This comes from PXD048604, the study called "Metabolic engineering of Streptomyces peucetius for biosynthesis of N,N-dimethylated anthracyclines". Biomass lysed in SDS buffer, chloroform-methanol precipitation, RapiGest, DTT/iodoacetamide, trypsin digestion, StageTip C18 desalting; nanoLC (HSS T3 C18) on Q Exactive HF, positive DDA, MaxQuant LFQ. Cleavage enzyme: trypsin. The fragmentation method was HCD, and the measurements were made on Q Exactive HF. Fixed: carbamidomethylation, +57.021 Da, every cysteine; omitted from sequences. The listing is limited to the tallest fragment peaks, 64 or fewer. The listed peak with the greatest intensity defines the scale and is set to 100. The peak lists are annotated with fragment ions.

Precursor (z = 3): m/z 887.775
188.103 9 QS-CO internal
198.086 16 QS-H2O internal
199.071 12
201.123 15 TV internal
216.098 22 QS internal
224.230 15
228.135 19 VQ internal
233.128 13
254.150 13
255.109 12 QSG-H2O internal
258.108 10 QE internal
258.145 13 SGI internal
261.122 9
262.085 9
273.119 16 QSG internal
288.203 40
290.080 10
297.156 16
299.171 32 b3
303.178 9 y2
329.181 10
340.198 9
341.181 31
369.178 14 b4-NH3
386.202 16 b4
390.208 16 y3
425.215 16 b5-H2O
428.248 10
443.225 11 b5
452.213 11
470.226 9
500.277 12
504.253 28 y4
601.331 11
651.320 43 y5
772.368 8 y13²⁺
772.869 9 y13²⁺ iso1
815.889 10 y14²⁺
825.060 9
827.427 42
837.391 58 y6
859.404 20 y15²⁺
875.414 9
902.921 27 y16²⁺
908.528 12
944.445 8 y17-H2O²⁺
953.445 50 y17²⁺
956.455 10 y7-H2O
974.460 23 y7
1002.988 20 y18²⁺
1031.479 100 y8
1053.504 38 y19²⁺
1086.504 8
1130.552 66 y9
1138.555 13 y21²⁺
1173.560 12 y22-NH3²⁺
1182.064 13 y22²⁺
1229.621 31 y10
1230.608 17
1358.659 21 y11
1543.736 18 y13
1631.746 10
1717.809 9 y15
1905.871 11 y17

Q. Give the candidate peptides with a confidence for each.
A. AVQSGITVTSSSGQEVVGHWFNSQR [99%]

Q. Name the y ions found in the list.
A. y2, y3, y4, y5, y6, y7, y8, y9, y10, y11, y13, y14, y15, y16, y17, y18, y19, y21 and y22.

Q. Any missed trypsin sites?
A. None were missed.